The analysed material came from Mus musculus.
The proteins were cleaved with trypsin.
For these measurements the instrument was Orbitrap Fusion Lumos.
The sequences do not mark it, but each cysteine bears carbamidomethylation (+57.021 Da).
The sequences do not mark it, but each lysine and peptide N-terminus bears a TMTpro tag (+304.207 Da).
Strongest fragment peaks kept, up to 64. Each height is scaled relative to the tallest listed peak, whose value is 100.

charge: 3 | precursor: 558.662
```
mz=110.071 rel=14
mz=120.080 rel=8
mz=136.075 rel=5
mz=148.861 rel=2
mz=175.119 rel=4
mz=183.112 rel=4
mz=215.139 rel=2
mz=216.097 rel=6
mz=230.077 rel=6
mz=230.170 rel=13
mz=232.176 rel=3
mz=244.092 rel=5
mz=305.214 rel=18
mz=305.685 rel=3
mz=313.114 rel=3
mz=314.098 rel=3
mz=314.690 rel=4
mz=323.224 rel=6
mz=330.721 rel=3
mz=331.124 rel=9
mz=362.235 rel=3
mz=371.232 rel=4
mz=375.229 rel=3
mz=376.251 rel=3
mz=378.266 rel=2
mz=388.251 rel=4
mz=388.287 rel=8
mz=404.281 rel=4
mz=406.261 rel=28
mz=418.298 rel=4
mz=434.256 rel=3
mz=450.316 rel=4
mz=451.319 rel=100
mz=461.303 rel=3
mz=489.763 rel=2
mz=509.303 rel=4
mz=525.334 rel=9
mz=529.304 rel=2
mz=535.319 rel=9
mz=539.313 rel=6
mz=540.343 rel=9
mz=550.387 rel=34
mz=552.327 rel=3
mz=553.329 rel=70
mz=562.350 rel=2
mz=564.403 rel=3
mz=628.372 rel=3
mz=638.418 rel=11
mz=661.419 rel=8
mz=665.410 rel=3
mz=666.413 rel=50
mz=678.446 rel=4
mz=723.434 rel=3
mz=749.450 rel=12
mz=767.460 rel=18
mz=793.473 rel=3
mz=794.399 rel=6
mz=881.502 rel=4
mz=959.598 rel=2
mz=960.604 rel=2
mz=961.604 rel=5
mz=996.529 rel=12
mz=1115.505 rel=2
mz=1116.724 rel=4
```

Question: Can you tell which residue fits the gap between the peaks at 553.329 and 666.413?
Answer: Gap: 113.084 | Match: leucine or isoleucine (L/I) | Residue mass: 113.084

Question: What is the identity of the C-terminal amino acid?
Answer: K, lysine.

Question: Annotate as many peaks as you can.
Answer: 451.32 -> y1+ +K, 550.39 -> y2+ +V, 678.45 -> y3+ +Q, 793.47 -> y4+ +D, 406.26 -> b1+ +T, 553.33 -> b2+ +F, 666.41 -> b3+ +L, 767.46 -> b4+ +T, 881.50 -> b5+ +N, 996.53 -> b6+ +D, 661.42 -> y3-NH3+, 552.33 -> y7-H2O++, 535.32 -> b2-H2O+, 749.45 -> b4-H2O+, 378.27 -> a1+, 525.33 -> a2+, 638.42 -> a3+, 215.14 -> int LT, 216.10 -> int TN, 230.08 -> int ND, 244.09 -> int DQ, 313.11 -> int TND-H2O, 331.12 -> int TND, 120.08 -> immonium F, 305.21 -> tag ion

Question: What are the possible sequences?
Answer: TFLTNDQVK (high, 99%)

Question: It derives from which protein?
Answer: E3 SUMO-protein ligase RanBP2 (Ranbp2, Q9ERU9), residues 2019 to 2027.

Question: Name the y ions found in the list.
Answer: y1, y2, y3 and y4.

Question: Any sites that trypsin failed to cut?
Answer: It has none.

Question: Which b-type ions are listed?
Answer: b1, b2, b3, b4, b5 and b6.